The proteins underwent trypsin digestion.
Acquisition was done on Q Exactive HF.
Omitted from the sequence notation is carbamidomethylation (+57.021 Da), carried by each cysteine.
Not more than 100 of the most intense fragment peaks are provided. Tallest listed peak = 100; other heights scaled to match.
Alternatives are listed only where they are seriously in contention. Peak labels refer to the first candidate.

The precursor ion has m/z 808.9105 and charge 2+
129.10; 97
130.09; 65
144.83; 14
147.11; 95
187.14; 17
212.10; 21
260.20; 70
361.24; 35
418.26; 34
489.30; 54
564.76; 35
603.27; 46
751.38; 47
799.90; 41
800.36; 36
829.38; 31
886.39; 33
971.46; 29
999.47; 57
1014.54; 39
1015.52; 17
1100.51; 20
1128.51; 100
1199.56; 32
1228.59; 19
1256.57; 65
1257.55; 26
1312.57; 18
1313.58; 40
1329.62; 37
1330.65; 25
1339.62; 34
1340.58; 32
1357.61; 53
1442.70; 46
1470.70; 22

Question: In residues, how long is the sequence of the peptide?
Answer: 15 residues long.

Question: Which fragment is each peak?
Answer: y1 +K = 147.11; y2 +L = 260.20; y3 +T = 361.24; y4 +G = 418.26; y5 +A = 489.30; y10 = 1014.54; y14++ = 751.38; b5 = 603.27; b7 +PE = 829.38; b8 +G = 886.39; b9 +I = 999.47; b10 +E = 1128.51; b10++ = 564.76; b11 +A = 1199.56; b12 +G = 1256.57; b13 +T = 1357.61; b14 +L = 1470.70; y1-H2O = 129.10; y1-NH3 = 130.09; b13-H2O = 1339.62; b13-NH3 = 1340.58; a10 = 1100.51; a12 = 1228.59; a13 = 1329.62; p-H2O++ = 799.90

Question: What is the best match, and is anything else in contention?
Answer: DTTERPEGIEAGTLK
ID confidence: 99%